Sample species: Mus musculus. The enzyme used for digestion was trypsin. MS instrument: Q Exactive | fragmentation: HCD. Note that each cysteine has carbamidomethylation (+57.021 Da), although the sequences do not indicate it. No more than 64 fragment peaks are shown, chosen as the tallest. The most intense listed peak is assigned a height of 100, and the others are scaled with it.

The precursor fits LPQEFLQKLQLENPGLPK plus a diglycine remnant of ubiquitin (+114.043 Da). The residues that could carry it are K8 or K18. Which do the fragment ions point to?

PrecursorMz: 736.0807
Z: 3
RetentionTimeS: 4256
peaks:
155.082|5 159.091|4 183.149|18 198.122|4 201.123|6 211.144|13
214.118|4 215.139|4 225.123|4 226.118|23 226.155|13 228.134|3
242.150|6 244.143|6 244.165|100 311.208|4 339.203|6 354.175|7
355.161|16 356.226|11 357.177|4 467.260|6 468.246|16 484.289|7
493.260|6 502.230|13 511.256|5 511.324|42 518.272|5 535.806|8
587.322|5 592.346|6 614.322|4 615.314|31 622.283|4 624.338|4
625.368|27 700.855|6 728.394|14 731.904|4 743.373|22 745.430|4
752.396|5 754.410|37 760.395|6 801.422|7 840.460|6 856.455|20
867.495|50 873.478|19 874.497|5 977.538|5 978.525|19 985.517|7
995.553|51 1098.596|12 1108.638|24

The site turns out to be K8: LPQEFLQK[+114.0429]LQLENPGLPK. Take y2+ at 244.165, y8+ at 867.495 and y9+ at 995.553: this evidence fits K8 and not K18.

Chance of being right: 0.99
Peaks accounted for:
155.08	internal PG
183.15	a2+
198.12	internal PQ-CO
211.14	b2+
226.12	internal PQ
226.16	y2-H2O+
242.15	internal LQ
244.17	y2+
311.21	a3+
339.20	b3+
355.16	internal PQE
356.23	internal K[+114.0429]L
357.18	internal LEN
468.25	b4+
484.29	internal LQK[+114.0429]
502.23	internal PQEF
511.32	y5+
587.32	a5+
615.31	b5+
625.37	y6+
728.39	b6+
743.37	internal PQEFLQ
754.41	y7+
856.46	b7+
867.50	y8+
977.54	y9-H2O+
978.53	y9-NH3+
995.55	y9+
1098.60	b8+
1108.64	y10+